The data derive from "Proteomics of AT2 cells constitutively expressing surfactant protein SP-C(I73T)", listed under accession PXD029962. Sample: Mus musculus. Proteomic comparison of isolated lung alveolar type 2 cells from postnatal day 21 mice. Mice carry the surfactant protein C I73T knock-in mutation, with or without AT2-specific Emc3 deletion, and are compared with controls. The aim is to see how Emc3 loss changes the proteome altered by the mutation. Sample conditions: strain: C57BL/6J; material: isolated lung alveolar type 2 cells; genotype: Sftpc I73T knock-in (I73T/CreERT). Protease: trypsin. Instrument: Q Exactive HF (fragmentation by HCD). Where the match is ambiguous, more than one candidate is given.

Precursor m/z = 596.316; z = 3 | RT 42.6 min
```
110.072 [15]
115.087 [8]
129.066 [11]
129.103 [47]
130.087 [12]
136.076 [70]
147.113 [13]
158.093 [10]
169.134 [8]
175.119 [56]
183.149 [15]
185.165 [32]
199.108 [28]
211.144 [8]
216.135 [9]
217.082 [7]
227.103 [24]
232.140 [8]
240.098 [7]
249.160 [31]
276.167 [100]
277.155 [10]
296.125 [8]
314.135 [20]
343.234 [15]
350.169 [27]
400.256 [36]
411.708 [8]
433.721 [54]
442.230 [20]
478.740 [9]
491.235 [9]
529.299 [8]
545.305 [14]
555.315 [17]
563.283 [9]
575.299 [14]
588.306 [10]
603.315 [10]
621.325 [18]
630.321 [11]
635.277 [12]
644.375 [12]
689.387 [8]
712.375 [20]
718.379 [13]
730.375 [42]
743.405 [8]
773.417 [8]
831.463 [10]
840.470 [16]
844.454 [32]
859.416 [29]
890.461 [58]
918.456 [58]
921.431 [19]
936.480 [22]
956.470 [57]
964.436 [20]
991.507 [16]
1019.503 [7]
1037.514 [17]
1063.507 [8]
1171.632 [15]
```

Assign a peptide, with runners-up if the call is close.
YLKSEPIPESNEGPVK
Est. probability: 0.99

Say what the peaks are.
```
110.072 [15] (?)
115.087 [8] (?)
129.066 [11] (?)
129.103 [47] (y1-H2O+)
130.087 [12] (y1-NH3+)
136.076 [70] (imm Y)
147.113 [13] (y1+)
158.093 [10] (?)
169.134 [8] (?)
175.119 [56] (?)
183.149 [15] (?)
185.165 [32] (?)
199.108 [28] (?)
211.144 [8] (?)
216.135 [9] (?)
217.082 [7] (?)
227.103 [24] (?)
232.140 [8] (?)
240.098 [7] (?)
249.160 [31] (a2+)
276.167 [100] (?)
277.155 [10] (b2+)
296.125 [8] (SEP-H2O internal)
314.135 [20] (SEP internal)
343.234 [15] (y3+)
350.169 [27] (?)
400.256 [36] (y4+)
411.708 [8] (?)
433.721 [54] (?)
442.230 [20] (KSEP internal)
478.740 [9] (y9++)
491.235 [9] (?)
529.299 [8] (y5+)
545.305 [14] (?)
555.315 [17] (?)
563.283 [9] (?)
575.299 [14] (y11-NH3++)
588.306 [10] (?)
603.315 [10] (b5-H2O+)
621.325 [18] (b5+)
630.321 [11] (?)
635.277 [12] (?)
644.375 [12] (?)
689.387 [8] (?)
712.375 [20] (?)
718.379 [13] (b6+)
730.375 [42] (y7+)
743.405 [8] (?)
773.417 [8] (?)
831.463 [10] (b7+)
840.470 [16] (?)
844.454 [32] (?)
859.416 [29] (y8+)
890.461 [58] (?)
918.456 [58] (?)
921.431 [19] (?)
936.480 [22] (?)
956.470 [57] (y9+)
964.436 [20] (?)
991.507 [16] (?)
1019.503 [7] (?)
1037.514 [17] (?)
1063.507 [8] (?)
1171.632 [15] (?)
```

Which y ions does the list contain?
y1, y3, y4, y5, y7, y8 and y9.